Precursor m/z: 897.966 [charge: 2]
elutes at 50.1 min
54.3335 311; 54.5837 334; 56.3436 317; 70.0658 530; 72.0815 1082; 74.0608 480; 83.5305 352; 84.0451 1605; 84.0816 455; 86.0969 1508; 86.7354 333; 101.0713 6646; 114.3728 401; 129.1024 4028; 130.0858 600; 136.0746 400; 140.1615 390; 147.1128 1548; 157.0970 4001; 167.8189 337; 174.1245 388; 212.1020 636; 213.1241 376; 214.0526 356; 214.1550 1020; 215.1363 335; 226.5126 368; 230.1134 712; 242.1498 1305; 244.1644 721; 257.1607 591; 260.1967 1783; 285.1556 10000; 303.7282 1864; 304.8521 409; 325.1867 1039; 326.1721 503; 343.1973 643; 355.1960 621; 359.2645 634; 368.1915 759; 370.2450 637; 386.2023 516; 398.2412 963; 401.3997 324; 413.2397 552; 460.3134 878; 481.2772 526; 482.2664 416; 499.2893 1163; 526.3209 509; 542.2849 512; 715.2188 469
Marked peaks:
- 147.11: y1
- 260.20: y2
- 359.26: y3
- 460.31: y4
- 157.10: b2
- 285.16: b3
- 398.24: b4
- 499.29: b5
- 130.09: y1-NH3
- 481.28: b5-H2O
- 129.10: a2
- 257.16: a3
- 370.25: a4
- 212.10: TQ-H2O internal
- 214.16: QL-CO internal
- 230.11: TQ internal
- 242.15: QL internal
- 325.19: QLT-H2O internal
- 343.20: QLT internal
- 72.08: immonium V
- 74.06: immonium T
- 84.05: immonium Q-NH3
- 84.08: immonium K-NH3
- 86.10: immonium L/I
- 101.07: immonium Q
- 136.07: immonium Y
Proposed sequence: GVQLTQSSAGDYQTVIK
ID confidence: 99%
Mods: none
Molecular formula: C77H127N21O28
Intensity explained: 77%
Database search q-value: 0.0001

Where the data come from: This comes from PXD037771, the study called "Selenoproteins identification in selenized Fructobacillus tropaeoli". The analysed material came from Fructobacillus tropaeoli. The study examines how the lactic acid bacterium Fructobacillus tropaeoli CRL 2034 makes selenoproteins. Cells were grown with 0 or 5 ppm selenium, and their cell-free extracts were separated by size-exclusion chromatography with selenium detection by ICP-MS. The main selenium peak was then digested and analysed by shotgun proteomics. Sample conditions: strain: CRL 2034; material: cell-free extract; medium: MRSf; time: 24 h growth; extract: size-exclusion chromatography selenium peak fraction, trypsin digest. Proteins were subjected to digestion with trypsin. Instrument: Q Exactive HF, HCD.